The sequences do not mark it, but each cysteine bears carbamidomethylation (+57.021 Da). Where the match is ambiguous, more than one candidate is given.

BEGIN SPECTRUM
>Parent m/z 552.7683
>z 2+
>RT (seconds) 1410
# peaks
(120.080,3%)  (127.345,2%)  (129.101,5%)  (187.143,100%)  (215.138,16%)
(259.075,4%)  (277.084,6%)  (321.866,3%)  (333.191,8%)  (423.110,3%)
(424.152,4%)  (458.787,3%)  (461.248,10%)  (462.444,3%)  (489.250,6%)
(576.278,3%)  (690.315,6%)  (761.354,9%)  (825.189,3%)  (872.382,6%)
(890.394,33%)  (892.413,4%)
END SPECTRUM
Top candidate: TIEANDGAWK [0.99]
Molecular formula: C48H73N13O17
Precursor mass error: -2.4 ppm
Explained intensity: 82%
From protein: Ribosome biogenesis protein WDR12 homolog (wdr-12, P91343)
Position in protein: 58-67
Order not shown by the fragments: T1-I2, G7-A8, W9-K10
Interpreted peaks: y2 = 333.191, y4 = 461.248, y5 = 576.278, y6 = 690.315, y7 = 761.354, y8 = 890.394, b2 = 215.138, y1-H2O = 129.101, y8-H2O = 872.382, a2 = 187.143

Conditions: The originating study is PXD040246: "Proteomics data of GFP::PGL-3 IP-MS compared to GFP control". Organism of origin: Caenorhabditis elegans. enzyme=trypsin. Instrument and fragmentation method: Orbitrap Exploris 480, HCD.